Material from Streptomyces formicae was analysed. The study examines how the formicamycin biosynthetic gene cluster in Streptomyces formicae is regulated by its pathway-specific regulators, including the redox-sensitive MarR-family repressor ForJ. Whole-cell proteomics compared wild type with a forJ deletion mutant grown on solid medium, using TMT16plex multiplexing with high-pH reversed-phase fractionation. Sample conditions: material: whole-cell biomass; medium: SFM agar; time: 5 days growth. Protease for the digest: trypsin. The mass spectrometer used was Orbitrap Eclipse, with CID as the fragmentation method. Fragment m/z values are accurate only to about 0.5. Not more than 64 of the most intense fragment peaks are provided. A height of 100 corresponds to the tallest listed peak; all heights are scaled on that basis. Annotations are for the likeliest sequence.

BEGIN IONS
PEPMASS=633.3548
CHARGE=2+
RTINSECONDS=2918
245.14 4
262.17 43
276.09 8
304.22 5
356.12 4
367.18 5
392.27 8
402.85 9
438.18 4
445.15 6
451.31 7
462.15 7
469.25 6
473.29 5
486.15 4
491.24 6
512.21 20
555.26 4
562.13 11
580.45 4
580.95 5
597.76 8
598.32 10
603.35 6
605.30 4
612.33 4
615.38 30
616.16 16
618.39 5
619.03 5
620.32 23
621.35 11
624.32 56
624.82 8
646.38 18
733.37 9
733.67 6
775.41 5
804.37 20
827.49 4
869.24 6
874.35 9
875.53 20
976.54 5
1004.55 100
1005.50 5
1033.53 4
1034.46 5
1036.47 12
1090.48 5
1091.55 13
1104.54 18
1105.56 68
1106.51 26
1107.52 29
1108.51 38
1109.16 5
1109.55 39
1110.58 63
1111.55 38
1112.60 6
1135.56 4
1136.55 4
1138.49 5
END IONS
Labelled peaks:
* 1004.55 = b7
* 624.32 = p-H2O++
* 262.17 = y2
* 620.32 = b3
* 804.37 = b5
* 875.53 = b6
* 646.38 = y6
* 1091.55 = b8
* 621.35 = b3 M+1
* 733.37 = b4
* 874.35 = y8
* 392.27 = b1
* 462.15 = y4
* 491.24 = b2
* 603.35 = b3-NH3
* 445.15 = y4-NH3
* 1005.50 = b7 M+1
* 775.41 = y7
* 473.29 = b2-H2O
* 976.54 = a7
* 245.14 = y2-NH3
Peptide: [+304.2071]-SVELAAESR
Chance of being right: 99%
Share of listed intensity explained: 40% | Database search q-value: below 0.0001 | Organism: Streptomyces formicae